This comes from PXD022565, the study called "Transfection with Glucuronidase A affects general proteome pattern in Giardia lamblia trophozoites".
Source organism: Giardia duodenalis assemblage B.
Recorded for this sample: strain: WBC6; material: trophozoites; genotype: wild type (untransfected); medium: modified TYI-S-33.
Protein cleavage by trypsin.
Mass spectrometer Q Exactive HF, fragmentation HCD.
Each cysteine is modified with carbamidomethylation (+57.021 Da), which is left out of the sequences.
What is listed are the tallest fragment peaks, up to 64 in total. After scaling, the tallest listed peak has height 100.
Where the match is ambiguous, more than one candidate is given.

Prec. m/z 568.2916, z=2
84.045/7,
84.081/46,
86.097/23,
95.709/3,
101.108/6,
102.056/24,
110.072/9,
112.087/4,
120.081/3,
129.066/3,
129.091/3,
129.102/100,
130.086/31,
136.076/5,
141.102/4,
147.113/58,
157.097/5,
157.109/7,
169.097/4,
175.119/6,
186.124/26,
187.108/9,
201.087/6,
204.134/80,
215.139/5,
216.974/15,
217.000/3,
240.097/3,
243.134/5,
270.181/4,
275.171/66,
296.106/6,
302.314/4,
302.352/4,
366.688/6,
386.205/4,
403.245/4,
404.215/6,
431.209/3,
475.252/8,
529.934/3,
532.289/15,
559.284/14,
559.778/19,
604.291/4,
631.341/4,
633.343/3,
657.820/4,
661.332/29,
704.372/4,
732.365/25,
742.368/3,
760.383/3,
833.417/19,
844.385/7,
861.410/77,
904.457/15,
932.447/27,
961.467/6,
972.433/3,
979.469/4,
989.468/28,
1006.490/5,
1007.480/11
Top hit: RFVEEAEAGK (secure, 99%)
Modified residues: none
Theoretical neutral mass: 1134.5669 Da
Cleavages seen: 8 of 9
Measured neutral mass: 1134.569 Da
Residues the ladder does not order: F2-V3
Annotated peaks:
84.045,Imm-E-H2O
84.081,Imm-K-NH3
101.108,Imm-K
102.056,Imm-E
112.087,Imm-R-NH3
120.081,Imm-F
129.066,int AG
129.102,y1-H2O
130.086,y1-NH3
147.113,y1
186.124,y2-H2O
187.108,y2-NH3
201.087,int EA
204.134,y2
275.171,y3
366.688,b6++
386.205,y4-H2O
403.245,b3
404.215,y4
431.209,b7++
475.252,y5
532.289,b4
559.284,p-H2O++
559.778,p-NH3++
604.291,y6
661.332,b5
704.372,a6
732.365,b6
833.417,a7
844.385,b7-NH3
861.410,b7
904.457,a8
932.447,b8
961.467,y9-H2O
972.433,b9-NH3
979.469,y9
989.468,b9